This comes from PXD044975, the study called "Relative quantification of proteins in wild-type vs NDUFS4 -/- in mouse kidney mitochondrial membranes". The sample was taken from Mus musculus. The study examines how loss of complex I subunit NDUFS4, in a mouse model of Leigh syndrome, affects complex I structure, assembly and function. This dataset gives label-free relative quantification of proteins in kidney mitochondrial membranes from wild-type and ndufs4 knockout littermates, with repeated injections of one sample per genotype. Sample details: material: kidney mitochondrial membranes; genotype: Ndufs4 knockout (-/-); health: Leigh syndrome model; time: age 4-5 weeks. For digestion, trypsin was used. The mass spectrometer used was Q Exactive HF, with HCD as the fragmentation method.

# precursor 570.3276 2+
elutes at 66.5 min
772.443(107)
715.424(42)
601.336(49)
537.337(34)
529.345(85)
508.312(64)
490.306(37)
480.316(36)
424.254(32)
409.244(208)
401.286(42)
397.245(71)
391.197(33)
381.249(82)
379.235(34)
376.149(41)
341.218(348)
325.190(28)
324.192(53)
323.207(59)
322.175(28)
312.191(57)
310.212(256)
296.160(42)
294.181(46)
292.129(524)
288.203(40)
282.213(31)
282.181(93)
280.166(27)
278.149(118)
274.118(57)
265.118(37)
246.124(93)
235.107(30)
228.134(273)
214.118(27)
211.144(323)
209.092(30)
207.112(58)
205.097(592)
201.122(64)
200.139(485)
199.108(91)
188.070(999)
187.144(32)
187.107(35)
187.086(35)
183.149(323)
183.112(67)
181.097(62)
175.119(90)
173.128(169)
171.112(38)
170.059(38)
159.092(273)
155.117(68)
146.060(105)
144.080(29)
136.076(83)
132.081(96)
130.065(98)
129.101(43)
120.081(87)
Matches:
- NLLPTPIVSW (0.99)
Mods: none
Error: +1.8 ppm
Bonds covered: 6 of 9
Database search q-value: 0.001
Protein's organism: Mus musculus
Termini: one end was not made by the enzyme
Residues whose order the peaks leave open: N1-L2, P4-T5, P6-I7
Ions assigned:
* 159.092 = immonium W
* 187.086 = y1-H2O
* 200.139 = a2
* 205.097 = y1
* 228.134 = b2
* 274.118 = y2-H2O
* 278.149 = internal PTP-H2O
* 292.129 = y2
* 294.181 = internal LPT-H2O
* 296.160 = internal PTP
* 310.212 = internal PIV
* 312.191 = internal LPT
* 323.207 = b3-H2O
* 324.192 = b3-NH3
* 341.218 = b3
* 391.197 = y3
* 397.245 = internal PIVS
* 409.244 = internal LPTP
* 508.312 = internal PTPIV
* 601.336 = y5